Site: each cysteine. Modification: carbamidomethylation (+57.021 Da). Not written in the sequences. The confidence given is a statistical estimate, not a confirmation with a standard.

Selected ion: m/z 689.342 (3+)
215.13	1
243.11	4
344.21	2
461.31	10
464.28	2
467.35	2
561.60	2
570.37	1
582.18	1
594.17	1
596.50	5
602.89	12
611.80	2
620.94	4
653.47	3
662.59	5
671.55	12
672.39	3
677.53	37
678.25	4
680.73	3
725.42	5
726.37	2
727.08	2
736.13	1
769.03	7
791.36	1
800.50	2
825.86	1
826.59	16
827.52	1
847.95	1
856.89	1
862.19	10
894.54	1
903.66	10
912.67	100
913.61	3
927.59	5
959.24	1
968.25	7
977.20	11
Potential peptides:
- IETADEK[Label:13C(6)15N(2)]TNETTEEIQAK[Label:13C(6)15N(2)] (confident)
Calculated monoisotopic mass: 2065.0034 Da | Intensity explained: 71% | Cleavages seen: 8 of 17 | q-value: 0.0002 | From protein: Dihydrolipoamide acetyltransferase component of pyruvate dehydrogenase complex (NWMN_1421, A0A0H3K8P0) | Protein positions: 74-91 | Protein's organism: Staphylococcus aureus
Labelled peaks: 912.67 y16++ | 826.59 y7 or y14++ | 671.55 b12++ | 602.89 y16-H2O+++ | 977.20 y17++ | 903.66 y16-H2O++ | 862.19 y15++ | 968.25 y17-H2O++ | 769.03 y13++ | 927.59 y8 | 596.50 y5 | 662.59 b12-H2O++ | 725.42 y6 | 620.94 b11++ | 243.11 b2 | 611.80 b11-H2O++ | 726.37 y6 M+1

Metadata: Derived from Staphylococcus aureus subsp. aureus str. Newman. Experimental condition: strain: Newman; material: cells; medium: chemically defined medium without methionine; treatment: methionine addition after methionine deprivation; dose: 10 mM methionine. The sample was digested using trypsin. The fragment scans are low resolution (about ±0.5 m/z).